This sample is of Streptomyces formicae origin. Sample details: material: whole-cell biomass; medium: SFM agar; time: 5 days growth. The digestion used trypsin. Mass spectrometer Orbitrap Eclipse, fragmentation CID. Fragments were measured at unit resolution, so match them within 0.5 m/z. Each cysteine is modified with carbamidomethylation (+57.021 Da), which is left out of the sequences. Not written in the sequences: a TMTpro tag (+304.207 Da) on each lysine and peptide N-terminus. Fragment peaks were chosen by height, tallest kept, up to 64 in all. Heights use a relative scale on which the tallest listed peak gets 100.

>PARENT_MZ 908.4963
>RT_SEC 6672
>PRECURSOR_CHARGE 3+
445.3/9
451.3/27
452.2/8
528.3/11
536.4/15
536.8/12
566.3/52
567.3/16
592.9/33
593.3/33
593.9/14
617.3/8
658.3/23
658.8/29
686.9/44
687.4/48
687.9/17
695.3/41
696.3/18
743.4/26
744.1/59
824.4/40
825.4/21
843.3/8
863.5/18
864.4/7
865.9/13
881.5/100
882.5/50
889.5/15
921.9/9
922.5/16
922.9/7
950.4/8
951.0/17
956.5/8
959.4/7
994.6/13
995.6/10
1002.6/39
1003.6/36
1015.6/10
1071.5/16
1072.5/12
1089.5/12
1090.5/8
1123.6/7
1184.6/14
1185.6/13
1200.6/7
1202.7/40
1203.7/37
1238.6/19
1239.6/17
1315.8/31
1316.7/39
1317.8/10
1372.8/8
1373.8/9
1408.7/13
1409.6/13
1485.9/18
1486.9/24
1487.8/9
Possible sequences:
- DLQDIISILGIDELGEEDK | confident
Theoretical neutral mass: 2722.4774 Da
Matched intensity: 63%
Backbone bonds with an ion: 14 of 18
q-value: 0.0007
Taxon: Streptomyces formicae
Ion assignments: {"y1": 451.3, "y1 13C": 452.2, "y2": 566.3, "y2 13C": 567.3, "b9++": 658.8, "b10++": 687.4, "y3": 695.3, "y3 13C": 696.3, "b11++": 743.4, "y4": 824.4, "y4 13C": 825.4, "y5-H2O": 863.5, "b13++": 865.9, "y5": 881.5, "y5 13C": 882.5, "b5": 889.5, "b14++": 922.5, "b15++": 950.4, "y6": 994.6, "y6 13C": 995.6, "b6": 1002.6, "b7-H2O": 1071.5, "b7": 1089.5, "b7 13C": 1090.5, "y7": 1123.6, "b8-H2O": 1184.6, "b8": 1202.7, "b8 13C": 1203.7, "y8": 1238.6, "y8 13C": 1239.6, "b9": 1315.8, "b10": 1372.8, "b10 13C": 1373.8, "y10": 1408.7, "y10 13C": 1409.6, "b11": 1485.9}